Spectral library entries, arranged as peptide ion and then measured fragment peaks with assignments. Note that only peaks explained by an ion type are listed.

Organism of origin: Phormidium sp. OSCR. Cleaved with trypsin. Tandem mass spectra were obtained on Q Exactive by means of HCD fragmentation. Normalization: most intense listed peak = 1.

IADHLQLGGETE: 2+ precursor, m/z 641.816
101.071 [0.04] (imm. Q),
102.055 [0.23] (imm. E),
110.071 [0.17] (imm. H),
115.051 [0.08] (int(GG)),
130.050 [0.23] (y1-H2O),
143.118 [0.06] (int(LG-CO)),
148.060 [0.64] (y1),
157.134 [0.08] (a2),
171.112 [0.06] (int(LG)),
185.128 [0.09] (b2),
228.134 [0.04] (int(LGG)),
231.098 [0.31] (y2-H2O),
244.092 [0.11] (int(GGE)),
249.108 [1.00] (y2),
251.150 [0.18] (int(HL)),
345.140 [0.15] (int(GGET)),
409.219 [0.07] (a4),
417.163 [0.07] (y4-H2O),
437.215 [0.17] (b4),
474.182 [0.09] (y5-H2O),
522.302 [0.11] (a5),
550.298 [0.29] (b5),
587.269 [0.04] (y6-H2O),
660.346 [0.04] (b6-H2O),
678.359 [0.42] (b6),
763.448 [0.06] (a7),
791.442 [0.27] (b7),
848.463 [0.16] (b8),
905.479 [0.18] (b9),
1034.522 [0.32] (b10),
1135.579 [0.06] (b11)
Est. probability: 0.99

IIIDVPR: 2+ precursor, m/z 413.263
70.066 [0.24] (imm. P),
72.081 [0.06] (imm. V),
86.097 [1.00] (imm. L/I),
175.118 [0.04] (y1),
199.180 [0.56] (a2),
227.175 [0.15] (b2),
255.145 [0.07] (y2-NH3),
272.172 [0.07] (y2),
371.239 [0.23] (y3),
486.266 [0.10] (y4),
599.350 [0.15] (y5)
Est. probability: 0.99